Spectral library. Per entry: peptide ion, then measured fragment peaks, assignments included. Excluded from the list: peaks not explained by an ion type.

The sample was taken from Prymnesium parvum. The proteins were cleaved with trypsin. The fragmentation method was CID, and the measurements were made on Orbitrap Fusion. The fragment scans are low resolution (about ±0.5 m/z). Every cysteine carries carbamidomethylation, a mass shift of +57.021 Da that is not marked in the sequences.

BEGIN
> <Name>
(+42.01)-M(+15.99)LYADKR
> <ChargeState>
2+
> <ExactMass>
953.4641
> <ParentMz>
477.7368
#Mass,Height,Annotation
175.2,13,y1
190.0,19,b1
303.3,93,y2
466.2,10,b3
468.7,100,precursor-H2O 2+
489.3,16,y4
537.2,11,b4
652.3,36,b5 or y5
765.5,23,y6
END
How sure: very high

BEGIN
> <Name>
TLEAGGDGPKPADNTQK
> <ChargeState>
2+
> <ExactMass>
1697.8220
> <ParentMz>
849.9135
#Mass,Height,Annotation
344.2,23,b3
454.2,13,b5-H2O
490.3,88,y4
528.5,12,y10 2+
585.8,14,y11 2+
644.3,89,b7
678.3,31,y14 2+
742.7,59,y15 2+
770.5,13,a9
773.4,100,y7
840.9,38,precursor-H2O 2+
926.4,28,b10
998.7,26,y9
1055.4,83,y10
1209.8,85,b13
1284.8,15,y13
END
How sure: very high